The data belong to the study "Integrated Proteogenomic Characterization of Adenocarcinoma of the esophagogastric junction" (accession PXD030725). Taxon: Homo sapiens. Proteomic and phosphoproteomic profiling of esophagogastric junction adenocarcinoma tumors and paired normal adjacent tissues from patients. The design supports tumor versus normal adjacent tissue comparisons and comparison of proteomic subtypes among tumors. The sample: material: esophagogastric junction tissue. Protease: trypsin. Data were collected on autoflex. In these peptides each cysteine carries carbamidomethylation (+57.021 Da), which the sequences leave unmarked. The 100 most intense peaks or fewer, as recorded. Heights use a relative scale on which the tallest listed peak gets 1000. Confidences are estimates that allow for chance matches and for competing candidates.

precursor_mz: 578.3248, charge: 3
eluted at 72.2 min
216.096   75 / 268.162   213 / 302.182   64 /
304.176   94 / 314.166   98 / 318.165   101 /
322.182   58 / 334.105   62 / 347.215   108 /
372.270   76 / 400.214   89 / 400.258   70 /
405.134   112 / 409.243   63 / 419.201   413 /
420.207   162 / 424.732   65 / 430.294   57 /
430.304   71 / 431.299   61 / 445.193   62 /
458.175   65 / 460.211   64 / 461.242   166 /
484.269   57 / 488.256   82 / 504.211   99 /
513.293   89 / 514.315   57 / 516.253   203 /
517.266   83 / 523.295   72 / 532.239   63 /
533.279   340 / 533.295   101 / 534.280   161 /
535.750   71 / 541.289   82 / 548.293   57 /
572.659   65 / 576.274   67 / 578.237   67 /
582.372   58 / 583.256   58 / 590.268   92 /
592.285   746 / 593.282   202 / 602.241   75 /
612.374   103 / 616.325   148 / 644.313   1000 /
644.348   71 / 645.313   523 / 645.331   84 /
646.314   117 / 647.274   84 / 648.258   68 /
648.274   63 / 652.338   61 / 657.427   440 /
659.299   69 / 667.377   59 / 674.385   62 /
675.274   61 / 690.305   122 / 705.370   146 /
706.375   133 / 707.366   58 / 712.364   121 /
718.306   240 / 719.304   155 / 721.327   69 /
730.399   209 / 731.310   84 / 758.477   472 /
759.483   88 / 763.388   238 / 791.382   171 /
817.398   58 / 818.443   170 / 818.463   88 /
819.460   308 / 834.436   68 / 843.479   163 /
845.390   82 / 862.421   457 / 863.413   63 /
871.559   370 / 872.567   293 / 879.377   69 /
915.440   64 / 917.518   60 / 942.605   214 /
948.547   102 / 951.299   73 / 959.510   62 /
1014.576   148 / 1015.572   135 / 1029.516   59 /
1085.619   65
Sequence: RFDPQFALTNIAVLK (prob. 0.99)
PTMs: none
Molecular formula: C81H129N21O21
Precursor error: -8.4 ppm
Matched intensity: 40%
Cleavages seen: 9 of 14
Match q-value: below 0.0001
Protein: HLA class II histocompatibility antigen, DQ alpha 1 chain (HLA-DQA1, P01909)
Protein positions: 78-92
Order not shown by the fragments: R1-F2, N10-I11, A12-K15
Ion assignments:
m/z 644.313: b5
m/z 645.313: b5 13C
m/z 758.477: y7
m/z 862.421: b7
m/z 657.427: y6
m/z 419.201: b3
m/z 871.559: y8
m/z 872.567: y8 13C
m/z 763.388: a6
m/z 942.605: y9
m/z 516.253: b4
m/z 791.382: b6
m/z 420.207: b3 13C
m/z 646.314: b5 13C2
m/z 304.176: b2
m/z 759.483: y7 13C
m/z 845.390: b7-NH3
m/z 488.256: b8++
m/z 430.304: y4
m/z 572.659: precursor-NH3+++
m/z 652.338: b11++